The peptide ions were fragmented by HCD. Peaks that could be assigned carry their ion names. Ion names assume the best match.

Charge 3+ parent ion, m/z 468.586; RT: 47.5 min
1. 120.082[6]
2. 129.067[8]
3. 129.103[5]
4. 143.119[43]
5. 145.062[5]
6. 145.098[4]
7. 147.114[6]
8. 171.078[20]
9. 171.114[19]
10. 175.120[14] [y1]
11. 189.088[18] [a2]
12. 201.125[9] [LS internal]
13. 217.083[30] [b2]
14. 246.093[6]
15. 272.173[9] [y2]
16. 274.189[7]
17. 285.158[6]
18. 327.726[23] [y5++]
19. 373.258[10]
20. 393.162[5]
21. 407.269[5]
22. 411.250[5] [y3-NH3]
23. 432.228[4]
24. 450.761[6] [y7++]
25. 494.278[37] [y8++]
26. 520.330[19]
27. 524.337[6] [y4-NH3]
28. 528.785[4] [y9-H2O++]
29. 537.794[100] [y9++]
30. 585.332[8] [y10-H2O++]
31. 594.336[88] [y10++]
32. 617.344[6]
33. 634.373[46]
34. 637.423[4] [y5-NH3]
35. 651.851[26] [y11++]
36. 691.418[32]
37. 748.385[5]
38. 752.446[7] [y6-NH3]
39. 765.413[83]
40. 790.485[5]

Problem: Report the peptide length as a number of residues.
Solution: 12 residues in total.

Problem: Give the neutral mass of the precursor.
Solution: First m/z − 1.00728, then × 3: 1402.736 Da.

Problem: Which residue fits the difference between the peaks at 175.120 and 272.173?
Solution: The step is 97.053; proline (P) has residue mass 97.053 and matches it.

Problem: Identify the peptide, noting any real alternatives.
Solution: TDLSSMDLIRPR
Match confidence: very high, 99%

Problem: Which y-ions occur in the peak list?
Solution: y1, y2, y5, y7, y8, y9, y10 and y11.

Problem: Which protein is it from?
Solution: Dedicator of cytokinesis protein 5 (DOCK5, Q9H7D0), residues 282 to 293.

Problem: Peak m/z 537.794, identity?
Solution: The ion y9++ accounts for m/z 537.794: the last 9 residues (SSMDLIRPR), charge 2+.

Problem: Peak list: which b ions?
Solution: b2.